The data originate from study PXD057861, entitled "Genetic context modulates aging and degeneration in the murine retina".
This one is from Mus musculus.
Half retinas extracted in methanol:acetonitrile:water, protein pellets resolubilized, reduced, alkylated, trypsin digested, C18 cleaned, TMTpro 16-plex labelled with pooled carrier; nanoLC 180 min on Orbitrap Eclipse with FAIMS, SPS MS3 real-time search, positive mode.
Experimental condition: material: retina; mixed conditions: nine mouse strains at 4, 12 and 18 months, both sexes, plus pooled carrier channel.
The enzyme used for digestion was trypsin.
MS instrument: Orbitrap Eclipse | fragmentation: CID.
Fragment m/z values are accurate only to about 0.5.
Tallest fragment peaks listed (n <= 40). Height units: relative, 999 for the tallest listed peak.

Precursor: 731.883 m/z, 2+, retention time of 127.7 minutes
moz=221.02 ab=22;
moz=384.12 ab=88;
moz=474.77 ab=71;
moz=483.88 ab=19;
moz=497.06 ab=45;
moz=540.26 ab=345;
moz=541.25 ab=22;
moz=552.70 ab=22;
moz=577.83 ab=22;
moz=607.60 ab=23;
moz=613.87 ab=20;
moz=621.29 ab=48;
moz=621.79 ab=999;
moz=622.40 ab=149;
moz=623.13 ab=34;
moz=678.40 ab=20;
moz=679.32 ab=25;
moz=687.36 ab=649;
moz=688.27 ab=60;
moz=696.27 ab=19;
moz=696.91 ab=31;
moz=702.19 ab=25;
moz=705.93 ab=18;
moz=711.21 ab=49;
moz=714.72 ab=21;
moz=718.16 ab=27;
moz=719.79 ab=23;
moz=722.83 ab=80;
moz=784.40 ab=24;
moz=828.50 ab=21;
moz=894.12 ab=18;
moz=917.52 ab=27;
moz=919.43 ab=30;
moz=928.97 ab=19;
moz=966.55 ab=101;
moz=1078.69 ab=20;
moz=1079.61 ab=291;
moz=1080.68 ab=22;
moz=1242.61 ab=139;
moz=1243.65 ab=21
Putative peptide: [+304.2071]-ADINTFIYMA (90%)
Mods: a TMTpro tag on the N-terminus | Molecular formula: C61[13C]7H104N12[15N]2O19S | Intensity explained: 23% | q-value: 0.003 | Protein match: Cullin-5 (Cul5, Q9D5V5) | Location: 771-780 | Neutral mass: 1461.751 Da | Cleavage: one end was not made by the enzyme | Order not shown by the fragments: A1-N4, T5-F6, M9-A10
Annotation: {"221.02": "y2", "384.12": "y3", "497.06": "y4", "718.16": "b4", "722.83": "parent-H2O^2", "966.55": "b6", "1079.61": "b7", "1080.68": "b7 13C", "1242.61": "b8", "1243.65": "b8 13C"}